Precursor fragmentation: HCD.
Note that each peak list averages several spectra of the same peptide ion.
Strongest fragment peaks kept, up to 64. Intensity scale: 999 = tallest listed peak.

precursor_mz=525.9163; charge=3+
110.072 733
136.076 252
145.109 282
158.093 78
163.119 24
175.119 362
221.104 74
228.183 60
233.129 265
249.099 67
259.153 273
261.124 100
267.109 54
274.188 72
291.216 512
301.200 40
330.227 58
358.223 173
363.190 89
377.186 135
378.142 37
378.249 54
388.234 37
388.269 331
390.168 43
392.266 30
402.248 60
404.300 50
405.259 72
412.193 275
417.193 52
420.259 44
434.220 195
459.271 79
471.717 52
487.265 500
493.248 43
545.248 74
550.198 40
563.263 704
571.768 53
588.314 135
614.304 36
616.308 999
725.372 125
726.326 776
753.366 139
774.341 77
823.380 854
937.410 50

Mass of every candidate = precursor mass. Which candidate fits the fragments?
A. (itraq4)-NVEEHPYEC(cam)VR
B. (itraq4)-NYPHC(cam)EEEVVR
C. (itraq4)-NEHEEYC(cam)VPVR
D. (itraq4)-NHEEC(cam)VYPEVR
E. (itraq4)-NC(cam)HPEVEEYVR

The answer is A, (itraq4)-NVEEHPYEC(cam)VR. Match counts for b and y ions: 15 for A, 3 for B, 3 for C, 3 for D and 3 for E.

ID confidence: 0.99
Peak labels:
175.119,y1+
274.188,y2+
434.220,y3+
563.263,y4+
726.326,y5+
823.380,y6+
412.193,y6++
545.248,y8++
259.153,b1+
358.223,b2+
487.265,b3+
616.308,b4+
753.366,b5+
377.186,b5++
571.768,b8++
158.093,y1-NH3+
417.193,y3-NH3+
471.717,y7-H2O++
330.227,a2+
459.271,a3+
588.314,a4+
725.372,a5+
233.129,int(PY-CO)
249.099,int(EH-H2O)
261.124,int(PY)
267.109,int(EH)
390.168,int(PYE)
550.198,int(PYEC(cam))
110.072,H immonium
136.076,Y immonium
145.109,whole tag